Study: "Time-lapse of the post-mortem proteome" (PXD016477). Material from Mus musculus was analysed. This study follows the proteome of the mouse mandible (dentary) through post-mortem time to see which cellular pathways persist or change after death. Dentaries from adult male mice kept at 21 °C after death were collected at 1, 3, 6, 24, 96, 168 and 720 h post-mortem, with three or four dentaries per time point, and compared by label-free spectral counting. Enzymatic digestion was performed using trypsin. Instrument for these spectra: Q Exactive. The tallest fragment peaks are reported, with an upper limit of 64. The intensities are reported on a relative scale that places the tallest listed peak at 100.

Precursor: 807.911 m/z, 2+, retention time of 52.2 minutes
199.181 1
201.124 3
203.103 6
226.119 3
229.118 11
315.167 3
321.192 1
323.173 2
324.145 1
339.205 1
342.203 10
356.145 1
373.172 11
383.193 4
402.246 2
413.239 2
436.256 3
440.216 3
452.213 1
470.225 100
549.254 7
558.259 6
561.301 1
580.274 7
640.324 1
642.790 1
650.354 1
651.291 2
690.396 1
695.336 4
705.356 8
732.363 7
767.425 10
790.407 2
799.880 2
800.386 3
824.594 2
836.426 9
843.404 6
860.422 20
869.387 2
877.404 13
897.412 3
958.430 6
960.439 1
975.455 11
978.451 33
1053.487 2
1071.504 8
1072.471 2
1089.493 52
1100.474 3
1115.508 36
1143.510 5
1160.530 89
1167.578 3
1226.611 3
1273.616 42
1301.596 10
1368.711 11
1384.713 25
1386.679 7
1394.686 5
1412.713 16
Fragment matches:
y2	203.103
y5	561.301
y7	732.363
y8	860.422
y9	975.455
y10	1089.493
y11	1160.530
y12	1273.616
b2	229.118
b3	342.203
b13	1412.713
y8-NH3	843.404
y9-NH3	958.430
y10-NH3	1072.471
y11-NH3	1143.510
a2	201.124
a13	1384.713
Peptide call: VEIIANDQGNRTTPS (0.99)
Calculated mass: 1613.8009 Da; Matched intensity: 47%; Observed mass: 1613.807 Da; Order not shown by the fragments: V1-E2, G9-N10, R11-T13, P14-S15